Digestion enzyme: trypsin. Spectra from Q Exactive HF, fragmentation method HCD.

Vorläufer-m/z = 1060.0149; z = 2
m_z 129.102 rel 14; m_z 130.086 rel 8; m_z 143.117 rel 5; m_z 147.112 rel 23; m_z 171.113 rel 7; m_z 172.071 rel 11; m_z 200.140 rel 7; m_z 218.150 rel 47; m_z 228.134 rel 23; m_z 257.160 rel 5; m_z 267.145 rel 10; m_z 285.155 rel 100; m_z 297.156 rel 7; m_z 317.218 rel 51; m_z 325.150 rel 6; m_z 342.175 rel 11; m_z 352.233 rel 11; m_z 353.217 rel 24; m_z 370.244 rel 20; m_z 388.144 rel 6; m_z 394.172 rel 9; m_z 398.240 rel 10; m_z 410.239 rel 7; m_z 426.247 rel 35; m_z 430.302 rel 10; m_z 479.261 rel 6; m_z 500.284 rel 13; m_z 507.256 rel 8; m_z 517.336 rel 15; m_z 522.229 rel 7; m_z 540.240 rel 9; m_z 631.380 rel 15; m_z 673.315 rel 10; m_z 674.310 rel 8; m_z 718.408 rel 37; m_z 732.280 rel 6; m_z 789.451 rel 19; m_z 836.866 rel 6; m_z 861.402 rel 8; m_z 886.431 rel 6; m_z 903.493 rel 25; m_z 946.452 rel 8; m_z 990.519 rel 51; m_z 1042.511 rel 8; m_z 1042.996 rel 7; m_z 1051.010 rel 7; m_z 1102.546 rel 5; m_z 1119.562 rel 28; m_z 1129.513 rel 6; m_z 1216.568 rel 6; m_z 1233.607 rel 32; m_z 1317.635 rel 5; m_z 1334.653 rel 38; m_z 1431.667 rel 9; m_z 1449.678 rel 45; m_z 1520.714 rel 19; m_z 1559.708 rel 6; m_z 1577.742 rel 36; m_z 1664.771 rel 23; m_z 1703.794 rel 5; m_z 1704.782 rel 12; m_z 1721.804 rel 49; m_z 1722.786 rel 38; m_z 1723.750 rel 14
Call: INGLGSGADTNESNASNSIVAK, probability 99%
Molecular formula: C85H143N27O36 | Share of listed intensity explained: 77% | Bonds covered: 20 of 21
What each peak is:
b3	285.155
y10	990.519
y3	317.218
y18	1721.804
y2	218.150
y14	1449.678
y13	1334.653
y7	718.408
y16	1577.742
y12	1233.607
y11	1119.562
y9	903.493
y1	147.112
b2	228.134
y17	1664.771
a4	370.244
y15	1520.714
y8	789.451
y5	517.336
y6	631.380
y1-H2O	129.102
y18-NH3	1704.782
int(NG)	172.071
int(NGLG)	342.175
b4	398.240
y4	430.302
b3-H2O	267.145
y14-H2O	1431.667
y20++	946.452
y18++	861.402
y1-NH3	130.086
p-H2O++	1051.010
a2	200.140
int(GL)	171.113
b12	1129.513
b10	886.431
y11-NH3	1102.546
y18-H2O	1703.794
int(GL-CO)	143.117
y13-NH3	1317.635
a3	257.160